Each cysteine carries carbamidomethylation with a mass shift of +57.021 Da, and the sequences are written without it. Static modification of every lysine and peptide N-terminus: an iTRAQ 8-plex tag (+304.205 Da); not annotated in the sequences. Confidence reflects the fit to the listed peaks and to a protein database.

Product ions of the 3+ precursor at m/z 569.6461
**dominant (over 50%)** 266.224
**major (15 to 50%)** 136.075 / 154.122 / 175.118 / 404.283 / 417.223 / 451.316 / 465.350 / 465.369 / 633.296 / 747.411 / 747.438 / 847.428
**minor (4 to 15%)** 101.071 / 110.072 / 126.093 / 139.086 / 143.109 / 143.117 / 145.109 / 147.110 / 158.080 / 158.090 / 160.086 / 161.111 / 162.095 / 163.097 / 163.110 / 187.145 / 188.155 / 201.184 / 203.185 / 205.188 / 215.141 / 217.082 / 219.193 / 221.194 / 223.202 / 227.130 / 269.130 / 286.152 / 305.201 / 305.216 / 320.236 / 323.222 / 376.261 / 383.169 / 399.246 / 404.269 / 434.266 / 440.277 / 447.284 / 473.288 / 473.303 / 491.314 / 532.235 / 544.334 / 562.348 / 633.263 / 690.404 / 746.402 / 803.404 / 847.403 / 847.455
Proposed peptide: VSAQGITLTDNQR
Assignment confidence: confident, 99%
Calculated mass: 1705.9266 Da
Precursor error: -5.9 ppm
Backbone bonds with an ion: 9 of 12
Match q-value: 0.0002
Precursor neutral mass: 1705.916 Da
Stretches of unproven order: T7-L8, T9-D10, N11-Q12
Marked peaks:
ion	m/z
y(5)	633.30
y(1)	175.12
y(3)	417.22
b(1)	404.28
b(5)	747.44
y(7)	847.43
b(2)	491.31
b(4)	690.40
whole tag	305.22
b(3)	562.35
y(1)-NH3	158.09
b(2)-H2O	473.30
immonium Q	101.07
y(2)-NH3	286.15
b(3)-H2O	544.33

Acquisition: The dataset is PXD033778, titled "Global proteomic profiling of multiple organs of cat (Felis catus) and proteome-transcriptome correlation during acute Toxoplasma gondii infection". The biological source of the sample is Felis catus. The sample: time: 7 days post-infection. For digestion, trypsin was used. Note that the instrument was TripleTOF 5600.